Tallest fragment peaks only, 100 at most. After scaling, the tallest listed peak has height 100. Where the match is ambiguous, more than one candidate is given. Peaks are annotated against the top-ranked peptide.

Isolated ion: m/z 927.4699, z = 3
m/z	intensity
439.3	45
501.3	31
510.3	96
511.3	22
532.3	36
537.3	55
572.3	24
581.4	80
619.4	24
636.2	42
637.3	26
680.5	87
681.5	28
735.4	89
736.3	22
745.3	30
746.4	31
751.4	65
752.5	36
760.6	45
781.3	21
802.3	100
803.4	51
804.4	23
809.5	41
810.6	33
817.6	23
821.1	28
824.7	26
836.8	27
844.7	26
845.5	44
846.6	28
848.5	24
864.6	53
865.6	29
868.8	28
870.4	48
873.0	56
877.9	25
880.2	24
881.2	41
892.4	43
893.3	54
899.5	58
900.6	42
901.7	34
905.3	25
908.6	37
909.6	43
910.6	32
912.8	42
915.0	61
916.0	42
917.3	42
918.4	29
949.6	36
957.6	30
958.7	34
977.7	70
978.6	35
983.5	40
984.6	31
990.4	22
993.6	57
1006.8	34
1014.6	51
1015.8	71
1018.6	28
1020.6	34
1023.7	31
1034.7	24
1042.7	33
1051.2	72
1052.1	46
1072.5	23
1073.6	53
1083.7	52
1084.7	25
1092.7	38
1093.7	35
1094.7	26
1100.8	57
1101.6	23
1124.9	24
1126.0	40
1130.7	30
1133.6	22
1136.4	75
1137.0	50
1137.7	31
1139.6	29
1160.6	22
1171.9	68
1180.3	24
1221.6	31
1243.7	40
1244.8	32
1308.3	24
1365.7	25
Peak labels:
- y(3), 439.3
- y(4), 510.3
- y(4) M+1, 511.3
- b(5), 532.3
- y(5), 581.4
- y(6), 680.5
- y(6) M+1, 681.5
- y(7), 751.4
- y(7) M+1, 752.5
- y(8), 864.6
- y(8) M+1, 865.6
- b(8), 870.4
- y(17)^2, 899.5
- b(9), 983.5
- b(9) M+1, 984.6
- y(9), 993.6
- b(19)^2, 1015.8
- b(20)^2, 1051.2
- y(10), 1092.7
- b(21)^2, 1100.8
- b(22)^2, 1136.4
- b(23)^2, 1171.9
- y(22)-H2O^2, 1180.3
- y(11), 1221.6
- b(11), 1243.7
- b(11) M+1, 1244.8
- y(13), 1365.7
Ranked matches:
1. DC(+57.02)AGQPQIIFIATGSEVELAVAAYEK, strong
Elemental formula: C123H194N30O41S; Monoisotopic mass: 2779.3738 Da; Error: +5.0 ppm; Intensity explained: 34%; Bonds covered: 14 of 25; Observed mass: 2779.388 Da

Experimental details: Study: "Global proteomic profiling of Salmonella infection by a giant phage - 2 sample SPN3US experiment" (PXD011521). Peptides were generated by digestion with trypsin. Instrument for these spectra: LTQ Orbitrap Velos. Fragment tolerance: 0.5 m/z.